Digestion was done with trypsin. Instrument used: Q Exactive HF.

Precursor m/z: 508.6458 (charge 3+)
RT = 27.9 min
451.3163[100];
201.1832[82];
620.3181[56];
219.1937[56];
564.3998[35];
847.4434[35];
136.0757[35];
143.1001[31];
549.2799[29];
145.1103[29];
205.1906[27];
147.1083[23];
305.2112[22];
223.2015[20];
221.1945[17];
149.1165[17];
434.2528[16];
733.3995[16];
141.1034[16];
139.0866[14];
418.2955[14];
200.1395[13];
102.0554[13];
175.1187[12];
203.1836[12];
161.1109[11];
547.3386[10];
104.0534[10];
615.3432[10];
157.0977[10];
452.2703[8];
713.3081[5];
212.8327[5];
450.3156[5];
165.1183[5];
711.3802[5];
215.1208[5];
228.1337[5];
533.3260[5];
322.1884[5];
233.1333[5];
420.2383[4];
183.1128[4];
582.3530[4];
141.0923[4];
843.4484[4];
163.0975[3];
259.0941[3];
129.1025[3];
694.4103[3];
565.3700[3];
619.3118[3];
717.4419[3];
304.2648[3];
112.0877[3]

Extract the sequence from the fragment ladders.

Precursor (3+) at m/z 508.6458: neutral mass 1522.916 Da.

In the b series, reading runs from the N-terminus and begins at a proton (1.007):
b1 434.2528: +433.2455 = E with the terminal +304.21
b2 549.2799: +115.0271 = D
b3 620.3181: +71.0382 = A
b4 733.3995: +113.0814 = L/I
b5 847.4434: +114.0439 = N
Gap between the last b ion and the whole peptide (MH+, less water): 658.47 = a stretch of undetermined residues

What the steps support is (itraq8)-EDALN<gap 658.47>; they leave the rest open. I and L are not distinguished.

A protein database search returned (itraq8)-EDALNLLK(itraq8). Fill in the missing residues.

LLK(itraq8) weighs 658.468, for the gap of 658.47.
Peptide mass: 1522.918 Da (calculated).

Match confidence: secure
Ions assigned:
- y1, 451.3163
- y2, 564.3998
- b1, 434.2528
- b2, 549.2799
- b3, 620.3181
- b4, 733.3995
- b5, 847.4434
- immonium E, 102.0554
- intact tag, 305.2112